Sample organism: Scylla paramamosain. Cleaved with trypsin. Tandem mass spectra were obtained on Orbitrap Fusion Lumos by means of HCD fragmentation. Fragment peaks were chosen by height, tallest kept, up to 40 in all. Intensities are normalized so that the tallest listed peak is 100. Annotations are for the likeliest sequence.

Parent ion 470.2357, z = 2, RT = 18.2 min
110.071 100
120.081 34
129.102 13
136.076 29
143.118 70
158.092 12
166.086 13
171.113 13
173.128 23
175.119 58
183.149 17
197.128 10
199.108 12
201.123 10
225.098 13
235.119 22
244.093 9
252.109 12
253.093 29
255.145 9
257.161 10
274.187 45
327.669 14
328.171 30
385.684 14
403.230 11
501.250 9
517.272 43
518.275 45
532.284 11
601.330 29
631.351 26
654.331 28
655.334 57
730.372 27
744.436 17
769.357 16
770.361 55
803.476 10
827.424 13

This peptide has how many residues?
Number of residues: 8.

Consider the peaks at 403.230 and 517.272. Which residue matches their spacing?
The two peaks differ by 114.042; this matches asparagine (N), residue mass 114.043.

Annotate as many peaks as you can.
y(1) +R (175.119); y(2) +V (274.187); y(3) +E (403.230); y(4) +N (517.272); y(5) +H (654.331); y(5)++ (327.669); y(6) +D (769.357); b(2) +AV (171.113); y(1)-NH3 (158.092); y(2)-NH3 (257.161); a(2) (143.118); int. DH-CO (225.098); int. NE (244.093); int. HN (252.109); int. DH (253.093); imm. H (110.071)

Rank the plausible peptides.
AVDHNEVR [99%]

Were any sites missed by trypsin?
No, none.

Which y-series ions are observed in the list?
y1, y2, y3, y4, y5 and y6.

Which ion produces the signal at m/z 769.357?
You are looking at y(6) at m/z 769.357, which corresponds to the last 6 residues (DHNEVR), charge 1+.

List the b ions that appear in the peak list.
b2.